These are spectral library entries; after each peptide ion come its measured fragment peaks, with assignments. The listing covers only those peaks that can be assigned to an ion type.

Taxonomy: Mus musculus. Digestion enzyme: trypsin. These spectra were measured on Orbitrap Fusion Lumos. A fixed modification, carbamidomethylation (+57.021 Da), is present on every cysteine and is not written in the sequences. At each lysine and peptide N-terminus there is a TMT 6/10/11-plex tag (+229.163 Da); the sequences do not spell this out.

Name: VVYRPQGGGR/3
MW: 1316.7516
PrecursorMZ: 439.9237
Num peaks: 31
112.087 14 immonium R-NH3
136.075 32 immonium Y
158.092 13 y(1)-NH3
175.119 16 y(1)
198.123 5 int PQ-CO
215.113 5 y(2)-NH3
226.118 14 int PQ
230.170 58 tag ion
235.144 10 int VY-CO
263.139 4 int VY
283.139 4 int PQG
289.162 4 y(3)
301.243 24 a(1)
329.157 6 y(4)-NH3
329.238 50 b(1)
346.183 28 y(4)
400.312 8 a(2)
428.307 61 b(2)
457.215 19 y(5)-NH3
474.242 19 y(5)
554.268 19 y(6)-NH3
563.375 5 a(3)
571.294 100 y(6)
591.370 18 b(3)
710.369 14 y(7)-NH3
730.445 20 b(4)-NH3
747.470 8 b(4)
873.433 23 y(8)-NH3
890.459 5 y(8)
972.500 24 y(9)-NH3
989.526 13 y(9)
Confidence: 0.99

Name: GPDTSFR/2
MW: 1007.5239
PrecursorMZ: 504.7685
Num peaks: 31
112.087 7 immonium R-NH3
120.080 35 immonium F
158.092 21 y(1)-NH3
175.119 57 y(1)
207.112 11 int SF-CO
213.087 9 int PD
230.170 64 tag ion
235.107 4 int SF
259.196 8 a(1)
287.191 21 b(1)
296.123 7 int PDT-H2O
305.160 18 y(2)-NH3
314.134 7 int PDT
322.187 9 y(2)
361.677 5 y(6) 2+
392.192 6 y(3)-NH3
409.219 9 y(3)
492.257 6 y(4)-H2O
493.240 4 y(4)-NH3
495.764 9 precursor-H2O 2+
499.271 100 b(3)
510.267 96 y(4)
572.322 5 a(4)
582.308 12 b(4)-H2O
600.318 25 b(4)
608.267 4 y(5)-NH3
625.293 5 y(5)
659.356 22 a(5)
669.341 21 b(5)-H2O
687.351 43 b(5)
722.346 11 y(6)
Confidence: 0.99

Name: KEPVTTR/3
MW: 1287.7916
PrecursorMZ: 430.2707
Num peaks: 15
112.087 3 immonium R-NH3
158.092 6 y(1)-NH3
175.119 26 y(1)
230.170 100 tag ion
294.217 3 b(1) 2+
298.176 4 int PVT
377.214 3 y(3)
498.316 3 b(5)-H2O 2+
507.323 4 b(5) 2+
573.336 15 y(5)
688.475 12 a(2)
716.471 11 b(2)
813.523 9 b(3)
884.597 14 a(4)
912.592 9 b(4)
Confidence: 0.98

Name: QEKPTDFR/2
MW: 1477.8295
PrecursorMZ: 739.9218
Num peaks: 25
120.081 2 immonium F
158.092 3 y(1)-NH3
175.119 13 y(1)
230.170 31 tag ion
305.160 8 y(2)-NH3
322.187 100 y(2)
330.234 5 a(1)
358.228 8 b(1)
459.276 4 a(2)
487.271 10 b(2)
496.790 3 y(6) 2+
579.331 11 b(6) 2+
635.314 6 y(5)
652.865 1 b(7) 2+
671.391 4 int KPTD
730.916 3 precursor-H2O 2+
731.409 12 precursor-NH3 2+
816.534 7 a(3)
844.528 11 b(3)
975.543 2 y(6)-NH3
992.571 5 y(6)
1042.626 2 b(5)
1121.616 3 y(7)
1140.630 2 b(6)-NH3
1157.655 37 b(6)
Confidence: 0.99

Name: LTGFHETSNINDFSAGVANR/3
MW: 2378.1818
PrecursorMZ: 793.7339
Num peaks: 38
110.071 47 immonium H
120.080 6 immonium F
158.092 4 y(1)-NH3
175.118 20 y(1)
202.082 4 int SN
228.134 3 int NI
230.170 27 tag ion
267.108 6 int HE
272.135 5 y(2)-NH3
315.259 5 a(1)
343.172 6 y(3)-NH3
343.254 5 b(1)
444.301 8 b(2)
501.323 30 b(3)
516.288 11 y(5)
587.326 12 y(6)
620.396 40 a(4)
648.391 100 b(4)
674.358 20 y(7)
757.455 25 a(5)
785.449 53 b(5)
821.425 38 y(8)
886.497 11 a(6)
914.492 43 b(6)
936.453 10 y(9)
997.528 13 b(7)-H2O
1015.540 12 b(7)
1033.471 6 y(10)-NH3
1050.494 25 y(10)
1084.561 10 b(8)-H2O
1102.570 7 b(8)
1163.579 7 y(11)
1188.622 3 a(9)
1198.604 11 b(9)-H2O
1216.614 11 b(9)
1277.624 5 y(12)
1364.654 5 y(13)
1465.700 7 y(14)
Confidence: 0.99